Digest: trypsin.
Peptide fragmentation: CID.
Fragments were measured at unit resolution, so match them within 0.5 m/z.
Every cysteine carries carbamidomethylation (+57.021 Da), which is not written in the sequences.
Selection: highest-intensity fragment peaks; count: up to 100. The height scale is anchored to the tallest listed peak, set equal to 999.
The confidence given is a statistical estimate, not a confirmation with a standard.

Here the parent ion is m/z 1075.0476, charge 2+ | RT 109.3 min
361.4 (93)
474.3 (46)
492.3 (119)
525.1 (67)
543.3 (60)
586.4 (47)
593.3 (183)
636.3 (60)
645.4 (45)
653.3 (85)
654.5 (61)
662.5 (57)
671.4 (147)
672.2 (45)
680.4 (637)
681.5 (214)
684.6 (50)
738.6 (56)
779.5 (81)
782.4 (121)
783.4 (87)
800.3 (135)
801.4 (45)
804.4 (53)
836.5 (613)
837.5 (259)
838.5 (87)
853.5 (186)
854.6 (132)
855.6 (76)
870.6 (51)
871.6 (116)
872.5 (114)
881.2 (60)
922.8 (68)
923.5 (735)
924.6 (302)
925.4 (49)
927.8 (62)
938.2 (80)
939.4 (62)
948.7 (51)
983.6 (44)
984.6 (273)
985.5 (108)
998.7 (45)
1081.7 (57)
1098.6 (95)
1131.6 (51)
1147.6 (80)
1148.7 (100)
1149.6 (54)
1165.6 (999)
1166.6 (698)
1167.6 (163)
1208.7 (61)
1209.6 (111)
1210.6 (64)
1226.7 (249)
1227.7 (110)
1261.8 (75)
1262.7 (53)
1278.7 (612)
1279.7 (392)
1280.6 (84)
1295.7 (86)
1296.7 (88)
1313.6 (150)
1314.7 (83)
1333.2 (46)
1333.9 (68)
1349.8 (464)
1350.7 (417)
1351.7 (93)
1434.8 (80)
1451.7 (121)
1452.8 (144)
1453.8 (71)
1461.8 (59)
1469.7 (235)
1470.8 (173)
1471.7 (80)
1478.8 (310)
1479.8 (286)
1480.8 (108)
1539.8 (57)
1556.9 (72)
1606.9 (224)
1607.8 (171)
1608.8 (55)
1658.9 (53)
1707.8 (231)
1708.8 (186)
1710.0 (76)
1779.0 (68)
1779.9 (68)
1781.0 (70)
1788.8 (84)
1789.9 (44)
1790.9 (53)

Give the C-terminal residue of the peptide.
K, lysine.

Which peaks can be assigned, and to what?
361.4: y3
474.3: y4-H2O
492.3: y4
543.3: b6
593.3: y5
653.3: b7-H2O
671.4: b7
672.2: b7 isotope
680.4: y6
681.5: y6 isotope
779.5: y7
782.4: b8-H2O
800.3: b8
801.4: b8 isotope
836.5: y8
837.5: y8 isotope
853.5: b9-H2O
871.6: b9
923.5: y9
924.6: y9 isotope
984.6: b10
985.5: b10 isotope
1098.6: b11
1147.6: y11-H2O
1148.7: y11-NH3
1149.6: y11-NH3 isotope
1165.6: y11
1166.6: y11 isotope
1208.7: b12-H2O
1209.6: b12-NH3
1210.6: b12-NH3 isotope
1226.7: b12
1227.7: b12 isotope
1278.7: y12
1279.7: y12 isotope
1295.7: b13-H2O
1296.7: b13-NH3
1313.6: b13
1314.7: b13 isotope
1349.8: y13
1350.7: y13 isotope
1451.7: b15-H2O
1452.8: b15-NH3
1453.8: b15-NH3 isotope
1461.8: y14-NH3
1469.7: b15
1470.8: b15 isotope
1478.8: y14
1479.8: y14 isotope
1539.8: b16-NH3
1556.9: b16
1606.9: y15
1607.8: y15 isotope
1707.8: y16
1708.8: y16 isotope
1779.0: y17
1779.9: y17 isotope
1788.8: b18
1789.9: b18 isotope

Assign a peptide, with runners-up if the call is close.
AEGLATQEALNQSGVSTMTLK - 99%

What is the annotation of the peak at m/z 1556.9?
What appears at m/z 1556.9 is b16, namely the first 16 residues (AEGLATQEALNQSGVS), charge 1+.

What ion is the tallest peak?
The annotation at m/z 1165.6 is y11, which stands for the last 11 residues (NQSGVSTMTLK), charge 1+.